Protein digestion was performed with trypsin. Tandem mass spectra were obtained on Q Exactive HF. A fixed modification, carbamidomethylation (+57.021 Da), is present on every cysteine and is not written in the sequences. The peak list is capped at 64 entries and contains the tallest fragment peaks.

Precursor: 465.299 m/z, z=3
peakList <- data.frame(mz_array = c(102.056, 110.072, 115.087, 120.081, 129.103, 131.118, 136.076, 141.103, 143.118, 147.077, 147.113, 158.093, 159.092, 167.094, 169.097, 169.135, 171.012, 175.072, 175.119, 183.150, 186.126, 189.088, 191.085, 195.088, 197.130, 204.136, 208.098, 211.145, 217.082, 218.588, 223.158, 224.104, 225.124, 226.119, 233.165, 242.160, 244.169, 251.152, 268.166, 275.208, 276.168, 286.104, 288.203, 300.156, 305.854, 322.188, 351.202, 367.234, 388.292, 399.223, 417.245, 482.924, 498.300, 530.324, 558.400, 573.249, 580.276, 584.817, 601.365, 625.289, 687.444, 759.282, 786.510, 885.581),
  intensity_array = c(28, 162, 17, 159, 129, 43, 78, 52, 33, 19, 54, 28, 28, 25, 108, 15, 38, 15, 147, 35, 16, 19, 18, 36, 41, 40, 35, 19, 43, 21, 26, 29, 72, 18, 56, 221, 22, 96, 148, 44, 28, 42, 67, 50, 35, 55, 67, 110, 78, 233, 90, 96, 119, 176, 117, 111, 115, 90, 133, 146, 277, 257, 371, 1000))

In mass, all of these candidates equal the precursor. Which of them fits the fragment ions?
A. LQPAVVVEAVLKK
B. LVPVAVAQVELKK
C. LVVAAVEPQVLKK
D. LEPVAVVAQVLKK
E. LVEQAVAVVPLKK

A fits best.

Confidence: very high
Explained peaks:
m/z 102.056: imm. E
m/z 129.103: y1-H2O
m/z 147.113: y1
m/z 225.124: b2-NH3
m/z 268.166: internal PAV
m/z 275.208: y2
m/z 300.156: internal VEA
m/z 367.234: internal PAVV
m/z 388.292: y3
m/z 399.223: internal VVEA
m/z 558.400: y5
m/z 687.444: y6
m/z 786.510: y7
m/z 885.581: y8